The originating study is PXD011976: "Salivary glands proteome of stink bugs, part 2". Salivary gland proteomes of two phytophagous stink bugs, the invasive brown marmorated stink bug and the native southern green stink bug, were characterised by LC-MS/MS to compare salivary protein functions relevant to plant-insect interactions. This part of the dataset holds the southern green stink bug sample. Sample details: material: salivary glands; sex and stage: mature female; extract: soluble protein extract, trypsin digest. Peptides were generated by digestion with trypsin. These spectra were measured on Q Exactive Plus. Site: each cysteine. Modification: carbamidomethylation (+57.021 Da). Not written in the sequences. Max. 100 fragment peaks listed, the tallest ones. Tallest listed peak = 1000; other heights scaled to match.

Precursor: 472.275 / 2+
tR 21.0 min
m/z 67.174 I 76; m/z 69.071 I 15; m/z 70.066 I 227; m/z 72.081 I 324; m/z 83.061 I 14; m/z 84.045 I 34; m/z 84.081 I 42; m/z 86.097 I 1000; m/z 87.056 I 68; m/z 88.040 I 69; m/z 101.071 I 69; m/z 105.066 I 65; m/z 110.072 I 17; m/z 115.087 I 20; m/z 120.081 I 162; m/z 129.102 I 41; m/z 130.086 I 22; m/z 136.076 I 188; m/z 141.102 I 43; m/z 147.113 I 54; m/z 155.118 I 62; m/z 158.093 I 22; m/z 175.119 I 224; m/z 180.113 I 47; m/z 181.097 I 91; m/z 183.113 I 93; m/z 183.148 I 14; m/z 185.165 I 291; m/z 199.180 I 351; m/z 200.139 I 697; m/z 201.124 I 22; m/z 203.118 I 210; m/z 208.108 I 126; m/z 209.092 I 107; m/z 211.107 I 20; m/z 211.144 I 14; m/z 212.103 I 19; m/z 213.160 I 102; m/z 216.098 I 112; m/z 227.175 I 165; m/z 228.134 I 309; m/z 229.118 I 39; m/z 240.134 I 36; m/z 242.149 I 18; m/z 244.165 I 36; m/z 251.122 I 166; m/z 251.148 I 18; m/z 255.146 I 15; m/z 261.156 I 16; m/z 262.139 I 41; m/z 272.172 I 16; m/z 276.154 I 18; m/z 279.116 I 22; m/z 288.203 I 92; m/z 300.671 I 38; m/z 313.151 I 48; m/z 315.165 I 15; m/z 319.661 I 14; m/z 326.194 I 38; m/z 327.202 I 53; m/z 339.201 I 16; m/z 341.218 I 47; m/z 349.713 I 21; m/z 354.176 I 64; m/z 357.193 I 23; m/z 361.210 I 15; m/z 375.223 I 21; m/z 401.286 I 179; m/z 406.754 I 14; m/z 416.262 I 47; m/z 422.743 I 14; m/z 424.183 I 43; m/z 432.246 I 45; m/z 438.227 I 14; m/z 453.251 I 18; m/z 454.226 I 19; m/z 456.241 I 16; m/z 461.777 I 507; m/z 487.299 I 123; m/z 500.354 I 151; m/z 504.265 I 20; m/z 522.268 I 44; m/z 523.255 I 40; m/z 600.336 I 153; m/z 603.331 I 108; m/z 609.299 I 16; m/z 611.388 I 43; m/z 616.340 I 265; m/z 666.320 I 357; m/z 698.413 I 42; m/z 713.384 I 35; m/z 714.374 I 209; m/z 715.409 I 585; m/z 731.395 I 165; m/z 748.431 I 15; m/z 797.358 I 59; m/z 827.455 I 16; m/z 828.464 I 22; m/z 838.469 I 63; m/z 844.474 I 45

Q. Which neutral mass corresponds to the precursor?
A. 942.535 Da, where the mass equals 2 times (m/z − 1.00728).

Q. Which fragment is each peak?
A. 72.081 immonium V, 84.045 immonium E-18, 84.081 immonium K-17, 86.097 immonium L/I, 101.071 immonium Q, 129.102 y1-18, 130.086 y1-17, 147.113 y1, 185.165 a2, 213.160 b2, 276.154 y2, 341.218 b3, 357.193 y6-18(2+), 375.223 y3, 422.743 y7(2+), 456.241 int QVEV, 504.265 y4, 603.331 y5, 713.384 y6-18, 731.395 y6, 827.455 y7-17, 844.474 y7

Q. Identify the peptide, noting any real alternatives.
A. VLQVEVEK
Assignment confidence: high, 99%
Probably mixed in: FMGSSYPR [z=2] - 175.119 y1, 272.172 y2, 279.116 b2, 522.268 y4, 609.299 y5, 666.320 y6, 797.358 y7